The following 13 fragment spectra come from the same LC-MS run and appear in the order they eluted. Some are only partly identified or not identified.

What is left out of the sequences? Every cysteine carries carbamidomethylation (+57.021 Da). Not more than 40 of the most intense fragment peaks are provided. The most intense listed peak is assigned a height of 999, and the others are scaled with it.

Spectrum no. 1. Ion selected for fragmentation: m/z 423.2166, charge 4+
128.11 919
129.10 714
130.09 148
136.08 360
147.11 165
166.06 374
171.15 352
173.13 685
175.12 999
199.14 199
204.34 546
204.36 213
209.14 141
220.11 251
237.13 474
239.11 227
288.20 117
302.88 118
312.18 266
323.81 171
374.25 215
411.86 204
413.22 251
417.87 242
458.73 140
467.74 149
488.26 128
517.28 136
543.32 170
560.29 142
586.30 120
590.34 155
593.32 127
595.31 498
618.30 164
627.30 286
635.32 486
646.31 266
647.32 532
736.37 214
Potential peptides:
1) VHTVVDRPQ[Deamidated]PM[Oxidation]THR (favoured, 75%)
2) anything else (outside chance, 25%)
Measured neutral mass: 1688.837 Da
Peak annotations:
y1	175.12
y2	312.18
y3	413.22
y10 2+	627.30
b2	237.13
b9 2+	517.28
y5-CH4SO	593.32
y10-CH4SO 2+	595.31
y10-H2O 2+	618.30
a2	209.14

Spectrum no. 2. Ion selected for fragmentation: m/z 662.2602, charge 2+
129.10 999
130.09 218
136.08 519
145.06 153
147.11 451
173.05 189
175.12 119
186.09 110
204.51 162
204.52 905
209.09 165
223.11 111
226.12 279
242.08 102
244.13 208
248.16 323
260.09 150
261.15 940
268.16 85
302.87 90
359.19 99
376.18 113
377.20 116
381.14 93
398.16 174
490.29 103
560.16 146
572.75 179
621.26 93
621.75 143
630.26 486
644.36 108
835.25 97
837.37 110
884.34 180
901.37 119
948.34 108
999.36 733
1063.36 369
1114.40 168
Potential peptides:
1) DGSYDM[Oxidation]QIDNK with a sodium ion in place of a proton (+21.982 Da) (unlocalised) (probable, 90%)
Measured neutral mass: 1322.506 Da
Peak annotations:
y1	147.11
y2	261.15
y3	376.18
y7	901.37
b2	173.05
b3	260.09
b5	560.16
b7	835.25
b8	948.34
b9	1063.36
y1-H2O	129.10
y1-NH3	130.09
y2-NH3	244.13
y7-CH4SO	837.37
y7-NH3	884.34
b3-H2O	242.08
b9-CH4SO	999.36
a2	145.06
precursor-CH4SO 2+	630.26
imm. Y	136.08

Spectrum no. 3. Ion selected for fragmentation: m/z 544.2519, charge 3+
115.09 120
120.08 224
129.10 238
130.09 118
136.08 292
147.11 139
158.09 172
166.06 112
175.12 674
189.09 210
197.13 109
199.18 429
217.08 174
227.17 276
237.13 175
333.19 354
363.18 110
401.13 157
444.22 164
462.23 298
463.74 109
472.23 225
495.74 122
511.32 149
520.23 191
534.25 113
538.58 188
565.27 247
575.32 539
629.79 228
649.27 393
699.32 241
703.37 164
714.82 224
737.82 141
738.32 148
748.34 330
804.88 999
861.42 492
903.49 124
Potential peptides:
1) SEREFQEQLESAR, carrying a sodium ion in place of a proton (+21.982 Da) at an undetermined site (probable, 90%)
Measured neutral mass: 1629.734 Da
Peak annotations:
y1	175.12
y3	333.19
y4	462.23
y5	575.32
y6	703.37
y9 2+	565.27
y10 2+	629.79
y11 3+	472.23
b2	217.08
y1-NH3	158.09
y4-H2O	444.22
y11-NH3 2+	699.32
a2	189.09
precursor-NH3 3+	538.58
imm. F	120.08

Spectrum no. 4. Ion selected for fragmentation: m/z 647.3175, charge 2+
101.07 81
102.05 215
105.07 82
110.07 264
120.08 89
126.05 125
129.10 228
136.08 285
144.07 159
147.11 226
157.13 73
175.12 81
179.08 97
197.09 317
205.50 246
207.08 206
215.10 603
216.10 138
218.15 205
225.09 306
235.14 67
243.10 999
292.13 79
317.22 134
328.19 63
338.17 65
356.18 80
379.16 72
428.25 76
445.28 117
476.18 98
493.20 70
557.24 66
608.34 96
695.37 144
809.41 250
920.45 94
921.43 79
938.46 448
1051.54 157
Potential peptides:
1) [Acetyl]-EAIENSYQVAK (favoured, 75%)
2) anything else (outside chance, 25%)
Measured neutral mass: 1292.620 Da
Peak annotations:
y1	147.11
y2	218.15
y3	317.22
y4	445.28
y5	608.34
y6	695.37
y7	809.41
y8	938.46
y9	1051.54
b2	243.10
b3	356.18
y1-H2O	129.10
y4-NH3	428.25
y8-H2O	920.45
y8-NH3	921.43
b2-H2O	225.09
b3-H2O	338.17
a1	144.07
a2	215.10
a3	328.19
internal YQ	292.13
internal SYQ	379.16
internal NSYQ	493.20
imm. Q	101.07
imm. E	102.05
imm. Y	136.08

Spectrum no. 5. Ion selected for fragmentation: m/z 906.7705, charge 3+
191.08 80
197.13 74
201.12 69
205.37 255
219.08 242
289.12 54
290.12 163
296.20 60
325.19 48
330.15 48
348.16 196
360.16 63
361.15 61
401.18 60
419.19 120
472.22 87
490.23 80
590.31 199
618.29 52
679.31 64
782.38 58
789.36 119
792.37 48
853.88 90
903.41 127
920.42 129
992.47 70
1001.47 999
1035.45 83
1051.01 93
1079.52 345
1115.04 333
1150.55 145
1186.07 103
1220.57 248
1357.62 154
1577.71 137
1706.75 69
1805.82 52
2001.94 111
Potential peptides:
1) SIM[Oxidation]AAAGVPVVEGYHGKDQSDQCLR[Methyl] (probable, 85%)
2) anything else (outside chance, 15%)
Error: -0.2 ppm | Measured neutral mass: 2717.290 Da | Stretches of unproven order: S1-I2, P9-V10, G13-Y14, G16-K17, S20-D21, Q22-R25
Peak annotations:
y4	590.31
y6	792.37
y7	920.42
y8	1035.45
y10	1220.57
y11	1357.62
y11 2+	679.31
y13	1577.71
y13 2+	789.36
y14	1706.75
y14 2+	853.88
y15	1805.82
y15 2+	903.41
y17	2001.94
y17 2+	1001.47
y18 2+	1051.01
y19 2+	1079.52
y20 2+	1115.04
y21 2+	1150.55
y22 2+	1186.07
b2	201.12
b3	348.16
b4	419.19
b5	490.23
b7	618.29
y17-H2O 2+	992.47
b3-H2O	330.15
b4-H2O	401.18
b5-H2O	472.22
internal M[Oxidation]A-CO	191.08
internal VP	197.13
internal M[Oxidation]A	219.08
internal M[Oxidation]AA	290.12
internal VPV	296.20
internal AGVP	325.19
internal M[Oxidation]AAA	361.15

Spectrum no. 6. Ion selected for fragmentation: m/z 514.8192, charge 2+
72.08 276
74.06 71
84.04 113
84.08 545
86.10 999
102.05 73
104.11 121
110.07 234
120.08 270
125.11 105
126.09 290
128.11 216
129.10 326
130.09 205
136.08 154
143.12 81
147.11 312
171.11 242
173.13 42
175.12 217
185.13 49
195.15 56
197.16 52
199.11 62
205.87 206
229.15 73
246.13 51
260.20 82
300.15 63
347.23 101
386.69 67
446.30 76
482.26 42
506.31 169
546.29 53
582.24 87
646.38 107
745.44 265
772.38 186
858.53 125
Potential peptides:
1) [Acetyl]-KLVAEVSLK (probable, 90%)
Error: -3.8 ppm | Measured neutral mass: 1027.624 Da | Stretches of unproven order: A4-E5
Peak annotations:
y1	147.11
y2	260.20
y3	347.23
y4	446.30
y6	646.38
y7	745.44
y8	858.53
b1	171.11
y1-H2O	129.10
y1-NH3	130.09
a1	143.12
precursor-NH3 2+	506.31
internal VAE	300.15
imm. V	72.08
imm. E-H2O	84.04
imm. K-NH3	84.08
imm. L/I	86.10
imm. E	102.05

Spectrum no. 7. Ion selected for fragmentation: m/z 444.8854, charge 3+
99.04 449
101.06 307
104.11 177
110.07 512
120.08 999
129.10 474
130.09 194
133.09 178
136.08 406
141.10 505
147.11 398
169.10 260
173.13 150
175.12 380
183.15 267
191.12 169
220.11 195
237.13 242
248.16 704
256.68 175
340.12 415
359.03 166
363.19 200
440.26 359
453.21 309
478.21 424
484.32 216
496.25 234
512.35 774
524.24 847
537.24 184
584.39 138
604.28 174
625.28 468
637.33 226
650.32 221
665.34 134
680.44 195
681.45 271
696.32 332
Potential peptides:
1) N[Deamidated]SHIAIAFDDTK (probable, 95%)
Error: -1.0 ppm | Measured neutral mass: 1331.634 Da | Stretches of unproven order: N1-H3
Peak annotations:
y1	147.11
y2	248.16
y3	363.19
y4	478.21
y5	625.28
y6	696.32
b3	340.12
b4	453.21
b5	524.24
b6	637.33
y1-H2O	129.10
y1-NH3	130.09
a5	496.25
imm. H	110.07
imm. F	120.08

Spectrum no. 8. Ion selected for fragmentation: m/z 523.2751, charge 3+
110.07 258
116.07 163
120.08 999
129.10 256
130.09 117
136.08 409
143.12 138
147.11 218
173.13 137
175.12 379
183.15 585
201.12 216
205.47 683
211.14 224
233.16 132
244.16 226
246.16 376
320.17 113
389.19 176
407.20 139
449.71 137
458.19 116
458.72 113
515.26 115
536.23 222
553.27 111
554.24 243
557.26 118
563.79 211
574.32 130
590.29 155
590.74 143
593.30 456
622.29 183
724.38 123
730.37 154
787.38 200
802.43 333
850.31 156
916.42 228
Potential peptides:
1) [Acetyl]-LHNM[Oxidation]IVDLDNVVK (probable, 90%)
Error: -2.6 ppm | Measured neutral mass: 1566.803 Da | Stretches of unproven order: L1-N3, I5-V6, D7-L8, D9-N10
Peak annotations:
y1	147.11
y3 2+	173.13
y5	574.32
y7	802.43
b3	407.20
b4	554.24
y1-H2O	129.10
y1-NH3	130.09
b3-H2O	389.19
b4-H2O	536.23
internal DLDN	458.19
imm. H	110.07

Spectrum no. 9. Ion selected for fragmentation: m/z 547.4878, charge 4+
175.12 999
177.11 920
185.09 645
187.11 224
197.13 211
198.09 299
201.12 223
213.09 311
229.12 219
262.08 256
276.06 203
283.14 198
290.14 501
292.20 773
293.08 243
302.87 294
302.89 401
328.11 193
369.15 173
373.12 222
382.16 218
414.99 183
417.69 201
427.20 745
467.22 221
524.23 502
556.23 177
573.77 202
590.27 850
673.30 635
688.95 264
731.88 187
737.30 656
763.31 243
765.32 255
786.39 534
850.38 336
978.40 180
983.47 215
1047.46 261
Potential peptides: unknown
Measured neutral mass: 2185.922 Da

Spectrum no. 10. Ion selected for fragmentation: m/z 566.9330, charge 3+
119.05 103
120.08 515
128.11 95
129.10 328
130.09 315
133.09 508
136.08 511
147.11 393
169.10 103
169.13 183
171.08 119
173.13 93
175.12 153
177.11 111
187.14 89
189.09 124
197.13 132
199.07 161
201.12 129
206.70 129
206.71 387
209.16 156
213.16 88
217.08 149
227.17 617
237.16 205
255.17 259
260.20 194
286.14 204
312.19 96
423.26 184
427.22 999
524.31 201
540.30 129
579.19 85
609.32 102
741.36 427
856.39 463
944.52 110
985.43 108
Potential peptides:
1) [Acetyl]-VLGDLSSEDGCTYLK (probable, 85%)
2) anything else (outside chance, 15%)
Error: -2.7 ppm | Measured neutral mass: 1697.777 Da | Stretches of unproven order: V1-L2, G10-C11
Peak annotations:
y1	147.11
y2	260.20
y3	423.26
y4	524.31
y6	741.36
y7	856.39
y8	985.43
b2	255.17
b3	312.19
b4	427.22
b5	540.30
y1-H2O	129.10
y1-NH3	130.09
b2-H2O	237.16
b6-H2O	609.32
a2	227.17
internal LS-CO	173.13
internal SE-CO	189.09
internal SE-H2O	199.07
internal LS	201.12
internal SE	217.08
internal LGD	286.14
imm. Y	136.08

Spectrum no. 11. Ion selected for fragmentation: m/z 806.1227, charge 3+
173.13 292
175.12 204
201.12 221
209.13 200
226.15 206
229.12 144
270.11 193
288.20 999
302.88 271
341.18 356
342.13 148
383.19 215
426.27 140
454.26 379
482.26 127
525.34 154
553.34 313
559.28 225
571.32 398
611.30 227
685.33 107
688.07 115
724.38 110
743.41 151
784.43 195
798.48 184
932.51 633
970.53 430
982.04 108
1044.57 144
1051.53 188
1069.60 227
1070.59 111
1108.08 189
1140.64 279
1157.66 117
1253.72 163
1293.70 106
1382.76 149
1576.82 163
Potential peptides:
1) [Delta:H(2)C(2)]-AKDIVPGDIVEIAVGDKVPADIR (favoured, 75%)
2) anything else (outside chance, 25%)
Measured neutral mass: 2415.346 Da
Peak annotations:
y1	175.12
y2	288.20
y5	571.32
y7	798.48
y9	970.53
y10	1069.60
y11	1140.64
y12	1253.72
y13	1382.76
y18 2+	932.51
y19 2+	982.04
b2	226.15
b3	341.18
b4	454.26
b5	553.34
b2-NH3	209.13
a4	426.27
a5	525.34
internal DI-CO	201.12
internal DI	229.12
internal PGD	270.11
internal PGDI	383.19
internal PGDIV	482.26
internal PGDIVE	611.30

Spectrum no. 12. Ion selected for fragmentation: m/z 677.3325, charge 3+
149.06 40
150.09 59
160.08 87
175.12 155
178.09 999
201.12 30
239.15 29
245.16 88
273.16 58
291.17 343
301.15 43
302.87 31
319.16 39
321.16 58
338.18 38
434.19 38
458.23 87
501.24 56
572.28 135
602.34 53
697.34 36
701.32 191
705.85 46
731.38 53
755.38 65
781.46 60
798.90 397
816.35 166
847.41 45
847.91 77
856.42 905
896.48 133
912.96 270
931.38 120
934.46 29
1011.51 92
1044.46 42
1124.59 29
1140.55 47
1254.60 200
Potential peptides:
1) [Acetyl]-YLDSVRPLLDDEAYYR (probable, 90%)
Error: -1.8 ppm | Measured neutral mass: 2028.976 Da | Stretches of unproven order: P7-L8
Peak annotations:
y1	175.12
y2	338.18
y3	501.24
y4	572.28
y5	701.32
y6	816.35
y7	931.38
y8	1044.46
y10	1254.60
y11 2+	705.85
y12 2+	755.38
y13 2+	798.90
y14 2+	856.42
y15 2+	912.96
b2	319.16
b3	434.19
y2-NH3	321.16
y11-NH3 2+	697.34
y14-H2O 2+	847.41
y14-NH3 2+	847.91
b2-H2O	301.15
a1	178.09
a2	291.17
internal DSVR	458.23

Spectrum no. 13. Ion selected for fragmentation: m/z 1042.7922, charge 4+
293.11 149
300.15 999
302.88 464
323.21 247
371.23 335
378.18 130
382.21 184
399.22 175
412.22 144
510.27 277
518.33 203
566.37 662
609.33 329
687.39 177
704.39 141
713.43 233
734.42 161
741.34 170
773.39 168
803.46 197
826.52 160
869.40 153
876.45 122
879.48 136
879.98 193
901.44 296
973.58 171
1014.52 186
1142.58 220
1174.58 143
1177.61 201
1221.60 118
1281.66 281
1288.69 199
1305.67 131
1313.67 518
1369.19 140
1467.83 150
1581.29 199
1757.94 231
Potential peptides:
1) AIDVPGQVQVYELQPSNLEAEQPLQEIM[Oxidation]GAVVADKDKK picked at isotope +2 (uncertain, 55%)
2) anything else (uncertain, 45%)
Measured neutral mass: 4167.140 Da (M+2 peak)
Peak annotations:
y4	518.33
y6	704.39
y7	803.46
y11	1177.61
y16	1757.94
y16 2+	879.48
y24 2+	1313.67
b3	300.15
b4	399.22
y24-CH4SO 2+	1281.66
y25-NH3 2+	1369.19
a4	371.23
internal VPGQ	382.21
internal PSNL	412.22
internal PGQVQ	510.27
internal PGQVQV	609.33
y16 2+ 13C	879.98

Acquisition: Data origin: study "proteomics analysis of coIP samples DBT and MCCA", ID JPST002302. The sample is from Mus musculus. Recorded for this sample: genotype: wild type; treatment: anti-MCCA antibody pull-down. Protease for the digest: trypsin. Fragmentation by HCD; spectra measured on Q Exactive.